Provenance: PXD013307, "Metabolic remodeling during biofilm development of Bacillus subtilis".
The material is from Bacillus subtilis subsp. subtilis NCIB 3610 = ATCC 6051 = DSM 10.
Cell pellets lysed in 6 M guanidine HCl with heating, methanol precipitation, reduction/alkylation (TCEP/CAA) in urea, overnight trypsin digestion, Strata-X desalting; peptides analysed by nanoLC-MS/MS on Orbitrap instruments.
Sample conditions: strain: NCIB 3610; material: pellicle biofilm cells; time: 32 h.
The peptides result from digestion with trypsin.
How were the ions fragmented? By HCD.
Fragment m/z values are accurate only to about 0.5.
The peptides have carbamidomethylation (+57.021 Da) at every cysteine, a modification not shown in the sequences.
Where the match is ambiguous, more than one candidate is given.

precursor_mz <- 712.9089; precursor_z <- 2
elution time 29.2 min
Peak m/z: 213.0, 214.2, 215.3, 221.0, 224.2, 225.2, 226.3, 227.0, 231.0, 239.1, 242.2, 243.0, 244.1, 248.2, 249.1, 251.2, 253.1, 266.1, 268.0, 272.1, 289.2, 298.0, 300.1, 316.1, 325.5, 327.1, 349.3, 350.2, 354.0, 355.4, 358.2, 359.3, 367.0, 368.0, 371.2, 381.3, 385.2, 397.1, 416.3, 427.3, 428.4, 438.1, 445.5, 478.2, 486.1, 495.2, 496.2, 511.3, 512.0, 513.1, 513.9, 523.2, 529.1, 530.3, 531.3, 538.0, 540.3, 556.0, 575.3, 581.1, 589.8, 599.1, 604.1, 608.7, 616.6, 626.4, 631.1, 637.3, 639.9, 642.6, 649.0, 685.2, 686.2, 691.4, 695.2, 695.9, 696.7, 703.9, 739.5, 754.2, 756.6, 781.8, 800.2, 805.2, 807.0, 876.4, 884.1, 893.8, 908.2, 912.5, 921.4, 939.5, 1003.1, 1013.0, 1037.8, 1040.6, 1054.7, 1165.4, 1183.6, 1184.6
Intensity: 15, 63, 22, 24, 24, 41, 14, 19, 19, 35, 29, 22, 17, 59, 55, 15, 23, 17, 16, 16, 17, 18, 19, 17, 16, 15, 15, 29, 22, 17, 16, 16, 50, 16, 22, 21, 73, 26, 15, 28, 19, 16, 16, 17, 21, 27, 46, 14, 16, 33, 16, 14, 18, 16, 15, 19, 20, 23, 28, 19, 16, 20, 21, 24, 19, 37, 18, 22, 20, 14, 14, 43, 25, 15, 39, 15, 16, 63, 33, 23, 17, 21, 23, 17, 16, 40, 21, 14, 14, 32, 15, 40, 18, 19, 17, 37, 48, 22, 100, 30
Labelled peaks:
y(2) +TK 248.2
y(3) +H 385.2
y(5) +LQ 626.4
y(6) +L 739.5
y(8) +SL 939.5
y(9) +D 1054.7
y(10) +E 1183.6
y(11) 2+ +I 649.0
b(2) +KI 242.2
b(3) +E 371.2
b(4) +D 486.1
b(8) 912.5
b(9) +Q 1040.6
y(4)-H2O 495.2
b(2)-H2O 224.2
b(2)-NH3 225.2
a(2) 214.2
parent-H2O 2+ 703.9
y(10) isotope 1184.6
Proposed peptide: KIEDSLLLQHTK
Probability: 99%
Other candidates: none
Mods: none
Calculated mass: 1423.8035 Da
Precursor error: -0.2 ppm
Share of listed intensity explained: 32%
Neutral mass: 1423.803 Da
Residues the ladder does not order: S5-L6, T11-K12